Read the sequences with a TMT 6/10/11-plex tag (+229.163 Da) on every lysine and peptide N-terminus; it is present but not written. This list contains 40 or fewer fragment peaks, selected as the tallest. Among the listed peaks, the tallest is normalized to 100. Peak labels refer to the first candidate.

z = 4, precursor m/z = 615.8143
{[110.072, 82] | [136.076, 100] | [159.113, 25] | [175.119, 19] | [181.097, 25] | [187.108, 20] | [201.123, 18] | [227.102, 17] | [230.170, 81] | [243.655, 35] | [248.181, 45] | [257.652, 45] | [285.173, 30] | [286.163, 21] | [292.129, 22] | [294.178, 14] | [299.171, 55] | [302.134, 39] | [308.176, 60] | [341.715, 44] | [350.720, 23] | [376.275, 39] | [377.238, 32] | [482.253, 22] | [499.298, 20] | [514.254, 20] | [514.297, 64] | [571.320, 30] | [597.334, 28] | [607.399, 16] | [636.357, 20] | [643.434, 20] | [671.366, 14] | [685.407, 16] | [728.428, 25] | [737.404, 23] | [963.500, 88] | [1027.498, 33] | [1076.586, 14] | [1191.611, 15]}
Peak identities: immonium Y 136.08 | y8-CH4SO 963.50 | immonium H 110.07 | cleaved tag 230.17 | b2 514.30 | b3(2+) 308.18 | b3-H2O(2+) 299.17 | b2(2+) 257.65 | int(SVD) 302.13 | y8 1027.50 | b1 377.24 | b3-H2O 597.33 | int(SV-CO) 159.11 | b4 728.43 | y6-CH4SO 737.40 | y8-CH4SO(2+) 482.25 | int(YQ) 292.13 | y8(2+) 514.25 | int(SV) 187.11 | y5-CH4SO 636.36 | y4-CH4SO 499.30 | y1 175.12 | int(PE) 227.10 | y10-CH4SO 1191.61 | y9-CH4SO 1076.59
Sequence: FHTIYQSVDLPETHQM(+15.99)LR
Certainty: 90%
Runners-up: n/a
Molecular formula: C107[13C]4H171N28[15N]O32S
Calculated monoisotopic mass: 2459.2470 Da
Intensity explained: 71%
Bonds covered: 6 of 17
Order not shown by the fragments: Y5-L10, P11-L17

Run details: The material is from Equus caballus. Snap-frozen gluteal muscle in RIPA buffer; FASP trypsin digest; C18 desalting; TMT10 labelling, pooled; OFFGEL fractionation into 12 fractions; EASY-nLC 1200 C18 nano-LC; Q Exactive HF-X, top 20 HCD. The sample: strain: Warmblood; material: gluteus medius muscle; mixed groups: myofibrillar myopathy and control horses in one TMT10 set; extract: RIPA buffer protein extract, tryptic peptides. Digest: trypsin.